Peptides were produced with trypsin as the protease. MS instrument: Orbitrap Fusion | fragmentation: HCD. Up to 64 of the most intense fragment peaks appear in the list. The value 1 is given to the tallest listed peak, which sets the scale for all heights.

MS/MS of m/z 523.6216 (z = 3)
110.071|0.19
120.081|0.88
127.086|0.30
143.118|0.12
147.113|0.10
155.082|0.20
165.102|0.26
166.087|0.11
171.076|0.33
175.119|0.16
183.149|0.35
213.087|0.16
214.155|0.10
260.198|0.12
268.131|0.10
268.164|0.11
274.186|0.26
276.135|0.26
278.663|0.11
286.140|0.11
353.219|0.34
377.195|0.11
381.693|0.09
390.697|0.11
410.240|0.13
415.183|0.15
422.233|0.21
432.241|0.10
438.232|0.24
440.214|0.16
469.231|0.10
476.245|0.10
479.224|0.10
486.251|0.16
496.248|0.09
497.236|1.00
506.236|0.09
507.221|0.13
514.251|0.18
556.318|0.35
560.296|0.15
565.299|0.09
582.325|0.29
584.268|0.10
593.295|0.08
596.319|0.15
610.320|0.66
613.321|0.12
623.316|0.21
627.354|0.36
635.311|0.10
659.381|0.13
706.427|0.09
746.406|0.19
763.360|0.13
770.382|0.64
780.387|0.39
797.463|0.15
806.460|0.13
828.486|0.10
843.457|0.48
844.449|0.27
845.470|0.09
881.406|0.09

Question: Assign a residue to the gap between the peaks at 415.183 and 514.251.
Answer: Subtraction gives 99.068, which matches the residue mass of valine (V) (99.068).

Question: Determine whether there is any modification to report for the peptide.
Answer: No, none.

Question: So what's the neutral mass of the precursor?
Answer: Computed: 1567.843 Da. Method: (m/z − 1.00728) × 3.

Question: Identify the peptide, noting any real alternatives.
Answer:
#1 VEGEVVLPSVQGDLK (prob. 99%)

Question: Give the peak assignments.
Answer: 147.113: y1+, 260.198: y2+, 268.131: b3-H2O+, 286.140: b3+, 415.183: b4+, 422.233: y8++, 432.241: y4+, 514.251: b5+, 613.321: b6+, 659.381: y6+, 746.406: y7+, 843.457: y8+

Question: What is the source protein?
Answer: AHNAK nucleoprotein 2 (Ahnak2, A0A8I6AAE1), residues 432 to 446.

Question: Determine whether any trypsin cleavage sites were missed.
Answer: It has none.